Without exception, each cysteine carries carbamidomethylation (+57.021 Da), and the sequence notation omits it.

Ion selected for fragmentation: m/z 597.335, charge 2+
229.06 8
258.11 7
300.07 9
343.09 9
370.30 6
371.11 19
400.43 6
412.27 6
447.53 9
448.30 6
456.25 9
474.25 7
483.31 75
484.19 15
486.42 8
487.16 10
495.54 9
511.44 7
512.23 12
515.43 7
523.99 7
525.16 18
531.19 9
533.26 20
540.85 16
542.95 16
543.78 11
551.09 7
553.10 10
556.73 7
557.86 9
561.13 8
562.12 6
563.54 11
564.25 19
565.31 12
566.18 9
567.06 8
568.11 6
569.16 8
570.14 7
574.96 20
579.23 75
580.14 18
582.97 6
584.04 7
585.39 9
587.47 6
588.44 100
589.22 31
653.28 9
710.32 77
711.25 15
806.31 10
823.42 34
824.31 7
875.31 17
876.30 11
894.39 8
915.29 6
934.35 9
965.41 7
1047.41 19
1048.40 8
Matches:
1. LDAALGQHQIK [high, 99%]
Mods: none
Share of listed intensity explained: 47%
Backbone bonds with an ion: 10 of 10
Measured neutral mass: 1192.655 Da
Stretches of unproven order: none
Ion assignments: y4 = 525.16, y5 = 653.28, y6 = 710.32, y7 = 823.42, y7^2+ = 412.27, y8 = 894.39, y9 = 965.41, y9^2+ = 483.31, y10^2+ = 540.85, b2 = 229.06, b3 = 300.07, b4 = 371.11, b8 = 806.31, b9 = 934.35, b10 = 1047.41, a4 = 343.09, p-18^2+ = 588.44, y6 isotope = 711.25, y7 isotope = 824.31, b10 isotope = 1048.40

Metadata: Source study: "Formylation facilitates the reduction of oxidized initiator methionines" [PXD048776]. Sample origin: Escherichia coli. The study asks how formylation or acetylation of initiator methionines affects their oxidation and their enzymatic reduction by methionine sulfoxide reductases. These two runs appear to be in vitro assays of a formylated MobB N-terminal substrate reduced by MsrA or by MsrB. Recorded for this sample: method: C18 nanoLC, Orbitrap Fusion Lumos, positive mode, DDA CID. Digestion: trypsin. Ion dissociation was performed by CID. The fragment scans are low resolution (about ±0.5 m/z).